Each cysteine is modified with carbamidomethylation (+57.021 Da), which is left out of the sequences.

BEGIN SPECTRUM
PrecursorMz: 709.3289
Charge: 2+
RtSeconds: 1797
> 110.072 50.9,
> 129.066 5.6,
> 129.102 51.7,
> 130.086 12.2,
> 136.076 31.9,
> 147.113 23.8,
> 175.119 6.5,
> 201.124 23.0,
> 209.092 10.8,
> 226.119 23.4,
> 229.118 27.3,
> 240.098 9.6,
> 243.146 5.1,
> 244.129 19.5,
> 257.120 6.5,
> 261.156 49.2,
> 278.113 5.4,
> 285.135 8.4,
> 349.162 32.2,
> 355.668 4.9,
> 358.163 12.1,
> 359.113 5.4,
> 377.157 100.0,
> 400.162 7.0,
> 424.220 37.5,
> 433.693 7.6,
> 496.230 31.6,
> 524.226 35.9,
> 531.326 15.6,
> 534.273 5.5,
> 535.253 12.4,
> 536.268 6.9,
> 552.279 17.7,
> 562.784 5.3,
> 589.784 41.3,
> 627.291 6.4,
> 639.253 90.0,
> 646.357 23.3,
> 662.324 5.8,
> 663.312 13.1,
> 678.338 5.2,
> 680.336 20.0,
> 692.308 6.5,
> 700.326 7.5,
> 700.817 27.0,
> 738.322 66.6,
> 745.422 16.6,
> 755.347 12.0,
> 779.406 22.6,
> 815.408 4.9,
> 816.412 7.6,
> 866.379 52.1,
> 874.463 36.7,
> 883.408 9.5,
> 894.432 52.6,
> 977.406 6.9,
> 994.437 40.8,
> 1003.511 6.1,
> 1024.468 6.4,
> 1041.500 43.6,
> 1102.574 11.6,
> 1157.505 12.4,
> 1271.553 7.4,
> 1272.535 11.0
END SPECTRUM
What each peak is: 110.072 immonium H, 129.102 y(1)-H2O, 130.086 y(1)-NH3, 136.076 immonium Y, 147.113 y(1), 240.098 b(2), 243.146 y(2)-H2O, 244.129 y(2)-NH3, 261.156 y(2), 278.113 internal YN, 285.135 internal HF, 349.162 a(3), 377.157 b(3), 400.162 internal HFD, 424.220 y(3), 433.693 b(7)++, 496.230 a(4), 524.226 b(4), 535.253 y(4)-NH3, 552.279 y(4), 589.784 y(9)++, 639.253 b(5), 663.312 y(5)-NH3, 680.336 y(5), 700.326 precursor-H2O++, 700.817 precursor-NH3++, 738.322 b(6), 779.406 y(6), 866.379 b(7), 894.432 y(7), 977.406 b(8)-NH3, 994.437 b(8), 1024.468 y(8)-NH3, 1041.500 y(8), 1157.505 b(9), 1271.553 b(10)
Candidates:
1. [-17.0265]-QQHFDVQQYNK - confident, 99%
PTMs: cyclisation to pyroglutamate on the N-terminus | Calculated mass: 1416.6422 Da | Matched intensity: 77% | Bonds covered: 9 of 10 | Species: Homo sapiens | Observed mass: 1416.643 Da

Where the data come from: The sample was prepared from Homo sapiens. Peptides were generated by digestion with trypsin. Precursors were fragmented using HCD.